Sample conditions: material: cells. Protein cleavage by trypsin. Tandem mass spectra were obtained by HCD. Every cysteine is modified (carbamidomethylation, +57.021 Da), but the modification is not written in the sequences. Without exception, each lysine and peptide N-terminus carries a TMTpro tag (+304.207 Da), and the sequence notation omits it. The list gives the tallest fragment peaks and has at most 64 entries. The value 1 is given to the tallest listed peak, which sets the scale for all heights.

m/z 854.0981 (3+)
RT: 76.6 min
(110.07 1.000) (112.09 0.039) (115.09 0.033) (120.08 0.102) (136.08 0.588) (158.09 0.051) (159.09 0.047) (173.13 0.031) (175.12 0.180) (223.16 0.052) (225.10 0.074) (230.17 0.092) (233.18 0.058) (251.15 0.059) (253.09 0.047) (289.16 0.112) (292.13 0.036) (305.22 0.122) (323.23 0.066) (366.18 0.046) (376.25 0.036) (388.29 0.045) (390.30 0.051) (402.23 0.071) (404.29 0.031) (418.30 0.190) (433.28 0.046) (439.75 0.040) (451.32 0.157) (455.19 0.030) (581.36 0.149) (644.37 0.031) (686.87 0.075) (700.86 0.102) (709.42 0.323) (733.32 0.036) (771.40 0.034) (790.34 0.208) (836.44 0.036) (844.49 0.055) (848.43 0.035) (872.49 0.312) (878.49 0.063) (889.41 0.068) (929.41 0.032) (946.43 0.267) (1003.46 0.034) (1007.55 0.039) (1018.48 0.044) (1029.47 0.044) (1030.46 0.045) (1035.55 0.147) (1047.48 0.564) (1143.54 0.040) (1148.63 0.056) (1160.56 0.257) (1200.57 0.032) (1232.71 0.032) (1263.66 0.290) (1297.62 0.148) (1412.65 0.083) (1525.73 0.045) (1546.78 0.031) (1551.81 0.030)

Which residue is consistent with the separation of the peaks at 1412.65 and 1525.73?
Between the peaks lies a gap of 113.08, matching leucine or isoleucine (L/I), for which the residue mass is 113.08.

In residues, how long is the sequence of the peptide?
Number of residues: 20.

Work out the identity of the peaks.
175.12 y1 +R
289.16 y3 +GG
733.32 y7
790.34 y8 +G
889.41 y9 +V
946.43 y10 +G
1047.48 y11 +T
1160.56 y12 +L
1297.62 y13 +H
1412.65 y14 +D
1525.73 y15 +L
418.30 b1 +L
581.36 b2 +Y
709.42 b3 +Q
872.49 b4 +Y
1035.55 b5 +Y
1148.63 b6 +L
1263.66 b7 +D
700.86 b8(2+) +H
836.44 b11(2+) +LTG
158.09 y1-NH3
929.41 y10-NH3
1029.47 y11-H2O
1030.46 y11-NH3
1143.54 y12-NH3
390.30 a1
844.49 a4
1007.55 a5
223.16 int(HL-CO)
225.10 int(DH-CO)
251.15 int(HL)
253.09 int(DH)
292.13 int(YQ)
366.18 int(LDH)
455.19 int(YQY)
110.07 immonium H
112.09 immonium R-NH3
136.08 immonium Y
305.22 whole tag

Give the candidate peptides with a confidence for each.
LYQYYLDHLTGVGNNSEGGR
Confidence: secure, 99%

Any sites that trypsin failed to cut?
It has none.

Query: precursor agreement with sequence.
Against the calculated m/z of 854.0966, the error is +1.8 ppm.

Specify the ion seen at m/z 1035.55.
Ion: b5. m/z: 1035.55. Corresponds to the first 5 residues (LYQYY), charge 1+.

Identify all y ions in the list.
y1, y3, y7, y8, y9, y10, y11, y12, y13, y14 and y15.